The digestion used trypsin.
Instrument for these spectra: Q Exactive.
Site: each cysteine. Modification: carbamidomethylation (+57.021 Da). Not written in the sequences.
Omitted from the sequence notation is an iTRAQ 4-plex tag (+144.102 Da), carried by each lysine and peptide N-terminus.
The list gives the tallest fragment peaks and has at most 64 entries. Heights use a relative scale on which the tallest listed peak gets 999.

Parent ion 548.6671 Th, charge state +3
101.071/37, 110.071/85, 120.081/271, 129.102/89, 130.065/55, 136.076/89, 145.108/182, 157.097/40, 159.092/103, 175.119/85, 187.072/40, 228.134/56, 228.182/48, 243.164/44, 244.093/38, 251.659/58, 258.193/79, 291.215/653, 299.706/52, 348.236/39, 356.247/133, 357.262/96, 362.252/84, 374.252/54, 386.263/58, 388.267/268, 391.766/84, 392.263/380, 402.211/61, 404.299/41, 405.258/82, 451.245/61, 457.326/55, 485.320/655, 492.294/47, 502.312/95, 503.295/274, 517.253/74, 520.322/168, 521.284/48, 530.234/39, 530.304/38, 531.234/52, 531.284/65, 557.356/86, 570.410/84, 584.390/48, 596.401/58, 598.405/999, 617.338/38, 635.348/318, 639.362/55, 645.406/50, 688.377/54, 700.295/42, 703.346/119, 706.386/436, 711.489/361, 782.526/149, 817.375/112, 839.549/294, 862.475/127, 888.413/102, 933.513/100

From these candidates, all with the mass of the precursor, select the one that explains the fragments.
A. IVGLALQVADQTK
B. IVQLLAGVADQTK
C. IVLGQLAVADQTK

The peptide is IVQLLAGVADQTK (B).

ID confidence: very strong, 99%
Interpreted peaks:
  101.07 imm. Q
  129.10 int. GV-CO
  145.11 tag ion
  157.10 int. GV
  187.07 int. AD
  228.13 int. VQ
  244.09 int. DQ
  251.66 y3-H2O++
  258.19 b1
  291.22 y1
  357.26 b2
  374.25 y2-H2O
  392.26 y2
  457.33 a3
  485.32 b3
  502.31 y3-H2O
  503.30 y3-NH3
  520.32 y3
  570.41 a4
  598.41 b4
  617.34 y4-H2O
  635.35 y4
  688.38 y5-H2O
  706.39 y5
  711.49 b5
  782.53 b6
  839.55 b7
  862.48 y7
  933.51 y8